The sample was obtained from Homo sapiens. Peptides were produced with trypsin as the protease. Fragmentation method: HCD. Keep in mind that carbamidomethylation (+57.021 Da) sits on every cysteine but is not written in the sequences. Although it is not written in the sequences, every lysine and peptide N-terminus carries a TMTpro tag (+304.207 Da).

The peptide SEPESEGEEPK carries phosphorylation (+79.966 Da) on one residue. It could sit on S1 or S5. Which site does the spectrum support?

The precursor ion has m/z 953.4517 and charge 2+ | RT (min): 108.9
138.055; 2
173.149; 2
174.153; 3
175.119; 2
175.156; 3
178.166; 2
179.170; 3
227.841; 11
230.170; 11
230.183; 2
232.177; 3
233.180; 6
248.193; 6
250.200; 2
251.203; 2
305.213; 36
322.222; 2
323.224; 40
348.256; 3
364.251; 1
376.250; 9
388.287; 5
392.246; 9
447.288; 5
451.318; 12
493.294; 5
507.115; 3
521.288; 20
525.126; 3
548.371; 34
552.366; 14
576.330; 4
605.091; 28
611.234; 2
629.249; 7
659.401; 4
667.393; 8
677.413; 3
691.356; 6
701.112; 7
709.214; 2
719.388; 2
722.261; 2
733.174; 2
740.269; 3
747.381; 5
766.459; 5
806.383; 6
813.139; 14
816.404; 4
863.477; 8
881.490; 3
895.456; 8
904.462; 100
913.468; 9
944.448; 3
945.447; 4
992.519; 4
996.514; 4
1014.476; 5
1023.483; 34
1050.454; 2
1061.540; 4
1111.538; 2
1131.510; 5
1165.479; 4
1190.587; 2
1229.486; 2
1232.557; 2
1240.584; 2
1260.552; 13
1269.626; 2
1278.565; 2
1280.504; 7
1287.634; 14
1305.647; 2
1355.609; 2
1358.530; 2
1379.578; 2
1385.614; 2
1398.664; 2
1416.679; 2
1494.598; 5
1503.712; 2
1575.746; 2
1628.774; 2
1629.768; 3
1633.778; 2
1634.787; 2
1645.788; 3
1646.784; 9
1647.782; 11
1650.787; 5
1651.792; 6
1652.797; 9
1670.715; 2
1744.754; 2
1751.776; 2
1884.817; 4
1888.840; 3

With the modification on S5 there is a fit to b1 at 392.246, b2 at 521.288 and b4 at 747.381; with it on S1 there is not. The site turns out to be S5: SEPES(ph)EGEEPK.

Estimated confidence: 0.99
Matched peaks: intact tag = 305.213, a1 = 364.251, b1 = 392.246, y1 = 451.318, a2 = 493.294, b2 = 521.288, y2 = 548.371, y3-H2O = 659.401, y3 = 677.413, a4 = 719.388, b4 = 747.381, b5-H3PO4 = 816.404, y5 = 863.477, p-H3PO4++ = 904.462, p-H2O++ = 944.448, b6-H3PO4 = 945.447, y6 = 992.519, y7-H3PO4 = 1061.540, b8-H3PO4 = 1131.510, y8-H3PO4 = 1190.587, b8 = 1229.486, b9-H3PO4 = 1260.552, y9-H3PO4 = 1287.634, b9 = 1358.530, y9 = 1385.614, y10-H3PO4 = 1416.679